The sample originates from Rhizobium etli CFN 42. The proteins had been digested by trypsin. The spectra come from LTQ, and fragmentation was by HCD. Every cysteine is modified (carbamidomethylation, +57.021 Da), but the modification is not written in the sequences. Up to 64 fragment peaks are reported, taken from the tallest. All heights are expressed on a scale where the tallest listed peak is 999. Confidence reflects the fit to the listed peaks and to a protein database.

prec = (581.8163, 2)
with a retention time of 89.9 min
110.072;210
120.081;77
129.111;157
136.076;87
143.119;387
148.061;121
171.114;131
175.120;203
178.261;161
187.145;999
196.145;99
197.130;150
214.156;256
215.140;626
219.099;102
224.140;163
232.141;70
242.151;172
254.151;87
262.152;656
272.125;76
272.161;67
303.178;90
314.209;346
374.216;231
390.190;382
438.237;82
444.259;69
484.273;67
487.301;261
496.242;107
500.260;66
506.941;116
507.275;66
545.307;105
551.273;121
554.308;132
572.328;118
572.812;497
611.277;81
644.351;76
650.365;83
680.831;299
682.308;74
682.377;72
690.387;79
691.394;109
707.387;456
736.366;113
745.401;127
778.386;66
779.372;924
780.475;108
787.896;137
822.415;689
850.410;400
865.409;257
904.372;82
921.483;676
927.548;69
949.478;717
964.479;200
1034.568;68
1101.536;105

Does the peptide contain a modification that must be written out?
Negative.

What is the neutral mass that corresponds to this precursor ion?
1161.618 Da [(m/z − 1.00728) × 2].

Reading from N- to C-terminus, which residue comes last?
Arginine [R].

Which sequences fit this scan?
1) QLVDGYIAAGR, 99%

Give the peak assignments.
136.076 -> immonium Y; 175.120 -> y1; 214.156 -> a2; 224.140 -> b2-18; 232.141 -> y2; 242.151 -> b2; 272.125 -> int VDG; 303.178 -> y3; 374.216 -> y4; 438.237 -> b4-18; 487.301 -> y5; 496.242 -> b5-17; 572.812 -> parent-18(2+); 650.365 -> y6; 707.387 -> y7; 822.415 -> y8; 921.483 -> y9; 1034.568 -> y10
Probably co-isolated: GITISTAHVEYETPAR [z=3] - 171.114 -> b2; 272.161 -> b3; 444.259 -> y4; 736.366 -> y6; 865.409 -> y7; 964.479 -> y8; 1101.536 -> y9